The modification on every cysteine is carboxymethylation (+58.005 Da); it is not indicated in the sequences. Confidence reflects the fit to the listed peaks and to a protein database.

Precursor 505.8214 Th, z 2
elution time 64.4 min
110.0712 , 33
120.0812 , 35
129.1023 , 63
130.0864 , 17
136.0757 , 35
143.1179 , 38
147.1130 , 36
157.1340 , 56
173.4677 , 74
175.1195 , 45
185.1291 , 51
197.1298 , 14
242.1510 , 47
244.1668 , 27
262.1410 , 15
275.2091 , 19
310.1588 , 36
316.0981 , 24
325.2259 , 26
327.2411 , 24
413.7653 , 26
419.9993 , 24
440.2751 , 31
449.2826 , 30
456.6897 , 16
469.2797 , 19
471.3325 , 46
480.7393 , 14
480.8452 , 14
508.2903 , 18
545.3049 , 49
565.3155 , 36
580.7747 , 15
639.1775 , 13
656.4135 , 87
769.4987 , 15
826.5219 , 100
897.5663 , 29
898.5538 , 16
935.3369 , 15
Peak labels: y1 +K (147.1130); y2 +K (275.2091); y4 +PV (471.3325); y6 +GQ (656.4135); y7 +I (769.4987); y8 +G (826.5219); y8++ (413.7653); y9 +A (897.5663); y9++ (449.2826); b2 +LA (185.1291); b3 +G (242.1510); y1-H2O (129.1023); y1-NH3 (130.0864); a2 (157.1340); PV internal (197.1298); PVK internal (325.2259)
Sequence: LAGIGQPVKK
Assignment confidence: confident
Modified residues: none
Precursor mass error: -0.2 ppm
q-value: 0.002
Organism: Homo sapiens
Measured neutral mass: 1009.628 Da
Order not shown by the fragments: G5-Q6, P7-V8

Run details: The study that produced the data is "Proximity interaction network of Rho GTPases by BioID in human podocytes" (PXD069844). The origin of the sample is Homo sapiens. Sample conditions: material: immortalized podocytes, streptavidin pulldown; treatment: BioID bait Rac1; genotype: wild type. Proteins were digested with trypsin. Which instrument? Orbitrap Fusion.